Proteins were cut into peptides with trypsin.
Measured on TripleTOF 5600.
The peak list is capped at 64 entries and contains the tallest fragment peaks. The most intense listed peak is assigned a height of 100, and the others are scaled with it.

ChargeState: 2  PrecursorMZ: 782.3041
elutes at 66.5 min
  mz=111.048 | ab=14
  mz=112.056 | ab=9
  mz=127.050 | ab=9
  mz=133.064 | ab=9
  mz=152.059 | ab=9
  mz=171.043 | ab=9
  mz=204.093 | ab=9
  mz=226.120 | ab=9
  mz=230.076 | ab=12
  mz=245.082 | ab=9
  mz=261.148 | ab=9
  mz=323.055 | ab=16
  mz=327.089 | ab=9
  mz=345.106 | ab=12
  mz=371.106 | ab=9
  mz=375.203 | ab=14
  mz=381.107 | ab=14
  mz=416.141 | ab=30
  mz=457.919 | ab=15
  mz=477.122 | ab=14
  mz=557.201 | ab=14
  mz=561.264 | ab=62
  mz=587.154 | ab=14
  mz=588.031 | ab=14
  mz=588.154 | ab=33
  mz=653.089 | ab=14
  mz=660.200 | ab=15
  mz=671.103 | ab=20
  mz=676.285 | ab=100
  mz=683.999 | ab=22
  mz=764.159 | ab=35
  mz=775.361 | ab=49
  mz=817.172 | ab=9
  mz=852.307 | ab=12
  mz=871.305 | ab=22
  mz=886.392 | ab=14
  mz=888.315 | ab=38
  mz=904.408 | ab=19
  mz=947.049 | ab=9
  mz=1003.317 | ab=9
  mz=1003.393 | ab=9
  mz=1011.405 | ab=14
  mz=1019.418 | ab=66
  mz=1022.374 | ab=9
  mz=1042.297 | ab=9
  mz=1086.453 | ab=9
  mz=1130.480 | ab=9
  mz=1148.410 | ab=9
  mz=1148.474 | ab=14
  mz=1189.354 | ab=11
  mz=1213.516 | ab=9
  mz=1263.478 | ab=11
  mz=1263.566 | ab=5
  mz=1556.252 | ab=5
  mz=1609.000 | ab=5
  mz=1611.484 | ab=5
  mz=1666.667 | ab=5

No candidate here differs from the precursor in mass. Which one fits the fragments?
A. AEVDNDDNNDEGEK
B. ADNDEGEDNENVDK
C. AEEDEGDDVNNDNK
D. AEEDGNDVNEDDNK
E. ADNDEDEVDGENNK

Option E, ADNDEDEVDGENNK.

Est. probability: 99%
What each peak is: 230.076 -> internal-DN | 345.106 -> internal-DND | 375.203 -> y3 | 416.141 -> b4 | 561.264 -> y5 | 660.200 -> b6 | 676.285 -> y6 | 775.361 -> y7 | 871.305 -> b8-NH3 | 886.392 -> y8-H2O | 888.315 -> b8 | 904.408 -> y8 | 1019.418 -> y9 | 1130.480 -> y10-H2O | 1148.474 -> y10 | 1263.478 -> y11